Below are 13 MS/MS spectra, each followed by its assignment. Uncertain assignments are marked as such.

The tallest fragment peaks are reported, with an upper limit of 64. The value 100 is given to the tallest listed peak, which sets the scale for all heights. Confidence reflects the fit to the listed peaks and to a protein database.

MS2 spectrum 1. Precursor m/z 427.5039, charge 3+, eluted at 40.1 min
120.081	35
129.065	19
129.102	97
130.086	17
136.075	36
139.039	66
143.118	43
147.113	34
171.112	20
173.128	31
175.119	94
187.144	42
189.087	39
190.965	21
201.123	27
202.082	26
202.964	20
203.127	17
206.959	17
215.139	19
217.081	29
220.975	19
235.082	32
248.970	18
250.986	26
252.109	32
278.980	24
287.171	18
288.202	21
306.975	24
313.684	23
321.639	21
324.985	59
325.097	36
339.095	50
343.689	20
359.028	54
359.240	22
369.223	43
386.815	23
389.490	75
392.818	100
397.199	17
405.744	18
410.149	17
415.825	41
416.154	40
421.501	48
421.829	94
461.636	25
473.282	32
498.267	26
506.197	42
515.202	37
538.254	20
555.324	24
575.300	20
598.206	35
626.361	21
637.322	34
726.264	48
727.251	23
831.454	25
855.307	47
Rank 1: NHEEEMNALR + a calcium ion in place of two protons (+37.947 Da) (site open) (prob. 90%)
Peak labels: 175.119 (y1), 421.829 (precursor-NH3 3+), 389.490 (y9 3+), 339.095 (b5 2+), 421.501 (precursor-H2O 3+), 506.197 (y8-H2O 2+), 515.202 (y8 2+), 235.082 (b2-NH3), 252.109 (b2), 473.282 (y4), 461.636 (b7 2+), 359.240 (y3), 288.202 (y2)

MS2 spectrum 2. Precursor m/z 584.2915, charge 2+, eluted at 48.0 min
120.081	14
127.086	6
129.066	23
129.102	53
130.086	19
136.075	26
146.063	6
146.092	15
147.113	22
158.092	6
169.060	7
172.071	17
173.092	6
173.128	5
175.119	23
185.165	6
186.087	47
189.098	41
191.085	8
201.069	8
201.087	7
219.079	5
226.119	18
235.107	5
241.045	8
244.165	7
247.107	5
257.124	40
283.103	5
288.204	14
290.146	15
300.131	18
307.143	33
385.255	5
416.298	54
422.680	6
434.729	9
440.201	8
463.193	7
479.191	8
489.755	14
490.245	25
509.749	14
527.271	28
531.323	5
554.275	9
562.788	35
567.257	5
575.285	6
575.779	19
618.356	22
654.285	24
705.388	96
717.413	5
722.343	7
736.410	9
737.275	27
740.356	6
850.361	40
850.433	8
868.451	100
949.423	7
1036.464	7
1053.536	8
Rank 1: [Carbamyl]-AGQYSSDLRK (prob. 85%)
Modified residues: carbamylation on the N-terminus
From protein: Complement C3 (C3, Q2UVX4)
Residues the ladder does not order: L8-R9
Peak labels: 868.451 (y7), 705.388 (y6), 416.298 (y3), 129.102 (y1-H2O), 186.087 (int(GQ)), 527.271 (y9 2+), 136.075 (Y immonium), 490.245 (y8-NH3 2+), 618.356 (y5), 147.113 (y1), 575.779 (precursor-NH3 2+), 130.086 (y1-NH3), 300.131 (b3), 172.071 (b2), 489.755 (y8-H2O 2+), 434.729 (y7 2+), 1053.536 (y9), 850.433 (y7-H2O), 463.193 (b4), 158.092 (int(GQ-CO)), 575.285 (precursor-H2O 2+), 531.323 (y4), 283.103 (b3-NH3)

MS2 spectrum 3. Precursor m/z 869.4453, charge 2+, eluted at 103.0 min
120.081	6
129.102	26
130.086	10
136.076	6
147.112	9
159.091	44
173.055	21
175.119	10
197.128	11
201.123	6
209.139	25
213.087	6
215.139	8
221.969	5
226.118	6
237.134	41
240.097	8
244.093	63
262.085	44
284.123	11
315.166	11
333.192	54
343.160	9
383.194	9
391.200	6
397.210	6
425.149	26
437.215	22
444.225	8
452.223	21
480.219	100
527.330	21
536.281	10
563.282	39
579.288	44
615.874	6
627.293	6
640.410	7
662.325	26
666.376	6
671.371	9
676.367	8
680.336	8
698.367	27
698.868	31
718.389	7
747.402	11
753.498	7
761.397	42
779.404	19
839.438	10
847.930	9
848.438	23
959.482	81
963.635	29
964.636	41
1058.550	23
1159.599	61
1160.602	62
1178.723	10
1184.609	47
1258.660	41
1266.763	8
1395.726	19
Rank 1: [Carbamyl]-EAVHVTVPDAITEWK (prob. 90%)
Modified residues: carbamylation on the N-terminus
From protein: Alpha-2-macroglobulin-like protein 1 (A2ML1, A8K2U0)
Residues the ladder does not order: P8-D9, T12-E13
Peak labels: 480.219 (b4), 959.482 (y8), 244.093 (b2), 1160.602 (y10 isotope), 1159.599 (y10), 333.192 (y2), 579.288 (b5), 159.091 (W immonium), 761.397 (b7-H2O), 237.134 (int(VH)), 1258.660 (y11), 563.282 (y4), 698.868 (y12 2+ isotope), 698.367 (y12 2+), 662.325 (b6-H2O), 129.102 (y1-H2O), 209.139 (int(VH-CO)), 1058.550 (y9), 173.055 (b1), 452.223 (a4), 1395.726 (y12), 779.404 (b7), 315.166 (a3), 747.402 (y6), 197.128 (int(VP)), 284.123 (int(PDA)), 130.086 (y1-NH3), 147.112 (y1), 383.194 (int(VPDA)), 343.160 (b3), 680.336 (b6), 676.367 (y5), 215.139 (int(IT)), 444.225 (y3-H2O), 627.293 (int(PDAITE)), 213.087 (int(PD)), 201.123 (int(VT)), 397.210 (int(PDAI))

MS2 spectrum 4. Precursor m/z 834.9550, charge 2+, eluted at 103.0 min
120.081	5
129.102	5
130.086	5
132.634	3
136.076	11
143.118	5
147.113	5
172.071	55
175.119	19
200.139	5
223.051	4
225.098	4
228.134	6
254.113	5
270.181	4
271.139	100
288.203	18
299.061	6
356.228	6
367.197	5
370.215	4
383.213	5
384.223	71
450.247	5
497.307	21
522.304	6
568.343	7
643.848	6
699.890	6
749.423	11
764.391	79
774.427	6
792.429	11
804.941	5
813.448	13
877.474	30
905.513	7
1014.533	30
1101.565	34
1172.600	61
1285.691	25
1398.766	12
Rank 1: [Carbamyl]-QVLIASHLPSYELR (prob. 90%)
Modified residues: carbamylation on the N-terminus
From protein: Acetyl-CoA carboxylase 1 (ACACA, Q13085)
Residues the ladder does not order: P9-E12
Peak labels: 271.139 (b2), 764.391 (y6), 384.223 (b3), 1172.600 (y10), 172.071 (b1), 1101.565 (y9), 877.474 (y7), 1014.533 (y8), 1285.691 (y11), 497.307 (b4), 175.119 (y1), 288.203 (y2), 1398.766 (y12), 749.423 (y13 2+), 136.076 (Y immonium), 792.429 (b7), 905.513 (b8), 568.343 (b5), 774.427 (b7-H2O), 356.228 (a3), 699.890 (y12 2+), 254.113 (b2-NH3), 367.197 (b3-NH3), 225.098 (int(SH))

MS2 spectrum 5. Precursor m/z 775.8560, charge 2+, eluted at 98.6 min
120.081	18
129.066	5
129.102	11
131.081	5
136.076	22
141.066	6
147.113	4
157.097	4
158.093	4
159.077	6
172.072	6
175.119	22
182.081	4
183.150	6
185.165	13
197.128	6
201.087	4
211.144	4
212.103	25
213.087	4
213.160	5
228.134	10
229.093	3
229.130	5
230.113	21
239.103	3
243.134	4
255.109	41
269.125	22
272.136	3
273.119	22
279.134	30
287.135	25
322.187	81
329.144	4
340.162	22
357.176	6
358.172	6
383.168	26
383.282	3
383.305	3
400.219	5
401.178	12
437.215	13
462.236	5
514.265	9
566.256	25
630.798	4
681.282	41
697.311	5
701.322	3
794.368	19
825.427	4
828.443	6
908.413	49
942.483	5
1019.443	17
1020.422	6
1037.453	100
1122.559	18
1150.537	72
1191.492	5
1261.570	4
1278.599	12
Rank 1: [Carbamyl]-AGTQIENIDEDFR (prob. 85%)
Modified residues: carbamylation on the N-terminus
From protein: Alpha-actinin-4 (ACTN4, O43707)
Residues the ladder does not order: A1-G2
Peak labels: 1037.453 (y8), 322.187 (y2), 1150.537 (y9), 908.413 (y7), 255.109 (b3-H2O), 681.282 (y5), 383.168 (b4-H2O), 566.256 (y4), 287.135 (int(GTQ)), 212.103 (int(TQ-H2O)), 269.125 (int(GTQ-H2O)), 175.119 (y1), 273.119 (b3), 230.113 (int(TQ)), 794.368 (y6), 120.081 (F immonium), 1019.443 (y8-H2O), 437.215 (y3), 401.178 (b4), 1278.599 (y10), 228.134 (int(NI)), 514.265 (b5), 172.072 (b2), 141.066 (int(GT-H2O)), 159.077 (int(GT)), 357.176 (int(IEN)), 1020.422 (y8-NH3), 131.081 (int(GT-CO)), 400.219 (int(GTQI)), 1261.570 (y10-NH3), 243.134 (int(IE)), 158.093 (y1-NH3), 630.798 (y10-H2O 2+)

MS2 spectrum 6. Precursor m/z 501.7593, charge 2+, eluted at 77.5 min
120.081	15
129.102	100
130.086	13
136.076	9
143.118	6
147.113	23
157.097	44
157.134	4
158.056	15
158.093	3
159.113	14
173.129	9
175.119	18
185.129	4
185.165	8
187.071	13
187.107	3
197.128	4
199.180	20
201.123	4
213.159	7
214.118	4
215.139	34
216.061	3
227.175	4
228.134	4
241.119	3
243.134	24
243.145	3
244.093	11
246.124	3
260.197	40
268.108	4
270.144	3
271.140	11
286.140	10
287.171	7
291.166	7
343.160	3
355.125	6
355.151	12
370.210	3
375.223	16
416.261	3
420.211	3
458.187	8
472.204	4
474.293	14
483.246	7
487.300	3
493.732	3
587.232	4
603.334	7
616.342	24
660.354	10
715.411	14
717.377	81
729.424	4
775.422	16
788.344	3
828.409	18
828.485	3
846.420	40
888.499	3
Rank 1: [Carbamyl]-LEGGEVDLK (prob. 90%)
Modified residues: carbamylation on the N-terminus
From protein: Neuroblast differentiation-associated protein AHNAK (AHNAK, Q09666)
Residues the ladder does not order: none
Peak labels: 129.102 (a1), 717.377 (y7), 157.097 (b1), 846.420 (y8), 260.197 (y2), 147.113 (y1), 828.409 (y8-H2O), 375.223 (y3), 474.293 (y4), 130.086 (y1-NH3), 187.071 (int(EG)), 244.093 (int(EGG)), 660.354 (y6), 286.140 (b2), 603.334 (y5), 343.160 (b3)

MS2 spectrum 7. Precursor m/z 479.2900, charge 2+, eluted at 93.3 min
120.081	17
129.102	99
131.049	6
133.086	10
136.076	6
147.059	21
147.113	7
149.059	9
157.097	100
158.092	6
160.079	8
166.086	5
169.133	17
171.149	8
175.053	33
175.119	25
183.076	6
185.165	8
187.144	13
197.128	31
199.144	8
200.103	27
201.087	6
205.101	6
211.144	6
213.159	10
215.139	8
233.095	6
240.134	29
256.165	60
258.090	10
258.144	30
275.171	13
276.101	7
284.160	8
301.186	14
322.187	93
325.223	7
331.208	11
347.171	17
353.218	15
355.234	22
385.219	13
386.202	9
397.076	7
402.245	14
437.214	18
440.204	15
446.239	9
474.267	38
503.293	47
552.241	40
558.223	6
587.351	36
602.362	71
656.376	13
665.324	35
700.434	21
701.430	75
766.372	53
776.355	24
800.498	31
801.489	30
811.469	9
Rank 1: [Carbamyl]-LTLLAQQK (prob. 90%)
Modified residues: carbamylation on the N-terminus
From protein: Long-chain-fatty-acid--CoA ligase 4 (ACSL4, O60488)
Residues the ladder does not order: A5-Q6
Peak labels: 157.097 (b1), 129.102 (a1), 474.267 (y4), 587.351 (y5), 258.144 (b2), 801.489 (y7), 240.134 (b2-H2O), 700.434 (y6), 353.218 (b3-H2O), 275.171 (y2), 385.219 (y3-H2O), 811.469 (b7), 386.202 (y3-NH3), 147.113 (y1)

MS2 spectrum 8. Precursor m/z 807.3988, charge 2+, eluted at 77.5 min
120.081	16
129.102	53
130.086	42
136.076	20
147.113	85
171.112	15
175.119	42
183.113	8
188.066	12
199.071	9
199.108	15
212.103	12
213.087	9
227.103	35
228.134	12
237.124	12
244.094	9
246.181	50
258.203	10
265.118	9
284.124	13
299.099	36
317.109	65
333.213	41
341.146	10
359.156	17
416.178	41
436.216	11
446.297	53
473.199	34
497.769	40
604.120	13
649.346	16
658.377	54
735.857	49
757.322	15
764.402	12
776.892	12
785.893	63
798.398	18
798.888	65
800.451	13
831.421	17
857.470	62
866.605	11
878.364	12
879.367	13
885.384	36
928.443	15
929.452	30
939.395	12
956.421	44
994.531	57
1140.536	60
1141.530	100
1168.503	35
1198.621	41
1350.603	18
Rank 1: [Carbamyl]-GSEVGFHGAAPDISVK (prob. 85%)
Modified residues: carbamylation on the N-terminus
From protein: Neuroblast differentiation-associated protein AHNAK (AHNAK, Q09666)
Residues the ladder does not order: G1-S2, P11-D12
Peak labels: 147.113 (y1), 317.109 (b3), 798.888 (precursor-NH3 2+), 857.470 (y9), 994.531 (y10), 658.377 (y6), 446.297 (y4), 129.102 (y1-H2O), 246.181 (y2), 956.421 (b10), 130.086 (y1-NH3), 416.178 (b4), 333.213 (y3), 1198.621 (y12), 497.769 (y10 2+), 885.384 (b9), 299.099 (b3-H2O), 1168.503 (b12), 473.199 (b5), 1350.603 (b14-H2O), 798.398 (precursor-H2O 2+), 649.346 (y13 2+), 120.081 (F immonium), 757.322 (b7), 284.124 (int(APD)), 800.451 (y8), 188.066 (b2), 213.087 (int(PD))

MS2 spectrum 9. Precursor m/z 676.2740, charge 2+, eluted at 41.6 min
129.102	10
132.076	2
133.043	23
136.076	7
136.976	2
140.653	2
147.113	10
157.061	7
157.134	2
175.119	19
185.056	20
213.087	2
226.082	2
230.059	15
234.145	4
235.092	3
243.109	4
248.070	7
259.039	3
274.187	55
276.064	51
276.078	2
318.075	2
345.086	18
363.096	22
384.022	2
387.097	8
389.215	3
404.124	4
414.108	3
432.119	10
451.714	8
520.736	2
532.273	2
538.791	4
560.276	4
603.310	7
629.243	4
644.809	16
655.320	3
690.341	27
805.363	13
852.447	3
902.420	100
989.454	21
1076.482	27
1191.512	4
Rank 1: C[Carbamidomethyl]DSSPDSAE[Methyl]DVR (prob. 85%)
Modified residues: carbamidomethylation on C1 and methylation on E9
Residues the ladder does not order: none
Peak labels: 902.420 (y8), 274.187 (y2), 276.064 (b2), 690.341 (y6), 1076.482 (y10), 133.043 (a1), 363.096 (b3), 989.454 (y9), 175.119 (y1), 345.086 (b3-H2O), 805.363 (y7), 432.119 (b4-H2O), 451.714 (y8 2+), 603.310 (y5), 248.070 (a2), 1191.512 (y11), 629.243 (int(PDSAE[Methyl]D)), 389.215 (y3), 532.273 (y4), 213.087 (int(PD))

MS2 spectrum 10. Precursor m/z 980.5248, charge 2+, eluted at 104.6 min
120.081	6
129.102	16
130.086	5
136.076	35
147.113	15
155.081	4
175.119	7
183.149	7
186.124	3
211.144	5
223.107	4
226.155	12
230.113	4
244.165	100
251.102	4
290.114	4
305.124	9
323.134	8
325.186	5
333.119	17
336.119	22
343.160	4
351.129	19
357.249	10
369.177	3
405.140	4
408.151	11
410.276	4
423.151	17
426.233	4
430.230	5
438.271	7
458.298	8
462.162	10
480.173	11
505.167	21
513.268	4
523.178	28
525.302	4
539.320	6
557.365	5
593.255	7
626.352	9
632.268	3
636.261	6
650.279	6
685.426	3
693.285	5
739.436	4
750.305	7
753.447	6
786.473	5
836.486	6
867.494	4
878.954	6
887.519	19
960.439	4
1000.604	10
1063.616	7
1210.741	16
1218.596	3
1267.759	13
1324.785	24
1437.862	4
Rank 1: [Carbamyl]-GSYGDLGGPIITTQVTIPK (prob. 80%)
Peak labels: 244.165 (y2), 136.076 (Y immonium), 523.178 (b5), 1324.785 (y13), 336.119 (int(YGD)), 505.167 (b5-H2O), 351.129 (b3), 887.519 (y8), 423.151 (int(SYGD)), 333.119 (b3-H2O), 1210.741 (y11), 129.102 (y1-H2O), 147.113 (y1), 1267.759 (y12), 226.155 (y2-H2O), 408.151 (b4), 357.249 (y3), 1000.604 (y9), 458.298 (y4), 323.134 (a3), 183.149 (int(PI-CO)), 750.305 (b8), 636.261 (b6), 693.285 (b7), 325.186 (int(LGGP)), 557.365 (y5), 211.144 (int(PI)), 786.473 (y7), 130.086 (y1-NH3), 430.230 (int(TTQV)), 223.107 (int(SY-CO)), 251.102 (int(SY)), 960.439 (b10), 343.160 (int(GDLG)), 155.081 (int(GP)), 1437.862 (y14), 230.113 (int(TQ)), 685.426 (y6)

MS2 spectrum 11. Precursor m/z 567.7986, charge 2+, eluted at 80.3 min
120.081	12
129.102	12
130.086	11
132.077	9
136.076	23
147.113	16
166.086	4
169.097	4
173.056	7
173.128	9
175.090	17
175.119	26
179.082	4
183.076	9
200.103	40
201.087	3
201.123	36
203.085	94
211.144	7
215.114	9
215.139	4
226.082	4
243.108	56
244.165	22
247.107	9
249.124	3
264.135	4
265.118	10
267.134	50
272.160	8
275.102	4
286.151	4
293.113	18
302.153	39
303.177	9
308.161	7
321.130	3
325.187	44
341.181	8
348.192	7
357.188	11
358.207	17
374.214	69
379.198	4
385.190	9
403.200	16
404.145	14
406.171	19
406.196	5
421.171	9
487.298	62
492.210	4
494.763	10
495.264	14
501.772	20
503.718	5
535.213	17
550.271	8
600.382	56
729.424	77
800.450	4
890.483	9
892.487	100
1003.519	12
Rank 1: [Carbamyl]-AQYELIAQR (prob. 90%)
Modified residues: carbamylation on the N-terminus
From protein: Keratin, type II cytoskeletal 79 (KRT79, Q5XKE5)
Residues the ladder does not order: A1-Q2
Peak labels: 892.487 (y7), 729.424 (y6), 374.214 (y3), 487.298 (y4), 600.382 (y5), 243.108 (b2), 200.103 (int(AQ)), 175.119 (y1), 136.076 (Y immonium), 501.772 (y8-H2O 2+), 406.171 (b3), 293.113 (int(YE)), 535.213 (b4), 1003.519 (y8-NH3), 357.188 (y3-NH3), 265.118 (int(YE-CO)), 303.177 (y2), 421.171 (int(QYE)), 215.114 (a2), 406.196 (int(YEL)), 275.102 (int(YE-H2O)), 286.151 (y2-NH3), 226.082 (b2-NH3)

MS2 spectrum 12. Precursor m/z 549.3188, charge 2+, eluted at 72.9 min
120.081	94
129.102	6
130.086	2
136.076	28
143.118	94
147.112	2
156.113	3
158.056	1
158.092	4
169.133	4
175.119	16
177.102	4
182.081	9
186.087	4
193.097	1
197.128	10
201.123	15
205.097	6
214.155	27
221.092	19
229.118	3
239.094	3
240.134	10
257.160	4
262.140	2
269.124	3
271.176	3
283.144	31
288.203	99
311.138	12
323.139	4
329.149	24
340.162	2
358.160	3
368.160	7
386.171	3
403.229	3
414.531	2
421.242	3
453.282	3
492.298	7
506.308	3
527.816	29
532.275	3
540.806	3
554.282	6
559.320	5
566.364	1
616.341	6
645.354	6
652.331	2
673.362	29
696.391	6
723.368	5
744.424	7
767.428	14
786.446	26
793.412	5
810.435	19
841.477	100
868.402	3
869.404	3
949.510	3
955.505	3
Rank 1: [Carbamidomethyl]-AKPVLEDLR (prob. 70%)
Peak labels: 841.477 (y7), 288.203 (y2), 810.435 (b7), 175.119 (y1), 240.134 (b2-NH3), 744.424 (y6), 554.282 (int(PVLED)), 645.354 (y5), 793.412 (b7-NH3), 257.160 (b2), 158.092 (y1-NH3), 532.275 (y4), 453.282 (b4), 540.806 (precursor-NH3 2+), 403.229 (y3), 271.176 (y2-NH3), 358.160 (int(LED)), 421.242 (y7 2+), 566.364 (b5)

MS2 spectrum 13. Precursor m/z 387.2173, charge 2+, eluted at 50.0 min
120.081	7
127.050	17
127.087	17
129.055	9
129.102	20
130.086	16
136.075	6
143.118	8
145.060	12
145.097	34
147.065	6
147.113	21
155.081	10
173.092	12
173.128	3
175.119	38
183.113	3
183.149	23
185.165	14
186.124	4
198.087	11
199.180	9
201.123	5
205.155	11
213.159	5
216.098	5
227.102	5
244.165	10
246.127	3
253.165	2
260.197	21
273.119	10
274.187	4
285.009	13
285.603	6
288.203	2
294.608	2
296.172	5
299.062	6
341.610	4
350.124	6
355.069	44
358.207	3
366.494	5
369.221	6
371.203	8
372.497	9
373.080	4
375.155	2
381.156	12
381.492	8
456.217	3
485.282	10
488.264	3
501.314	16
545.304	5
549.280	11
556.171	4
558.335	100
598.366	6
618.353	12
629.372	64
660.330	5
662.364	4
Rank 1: [Carbamyl]-TAGINVR (prob. 85%)
Modified residues: carbamylation on the N-terminus
From protein: T-complex protein 1 subunit delta (CCT4, P50991)
Residues the ladder does not order: I4-N5
Peak labels: 558.335 (y5), 629.372 (y6), 175.119 (y1), 501.314 (y4), 145.060 (b1), 198.087 (b2-H2O), 273.119 (b3), 371.203 (y3-NH3), 216.098 (b2), 274.187 (y2)

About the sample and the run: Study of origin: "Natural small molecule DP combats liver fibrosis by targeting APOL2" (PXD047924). The material is from Homo sapiens. Recorded for this sample: strain: LX-2; material: hepatic stellate cells (live-cell labeling); comparison: 10 µM DP-PT probe versus no-probe control. The enzyme used for digestion was trypsin. Precursors were fragmented using HCD; instrument: Q Exactive.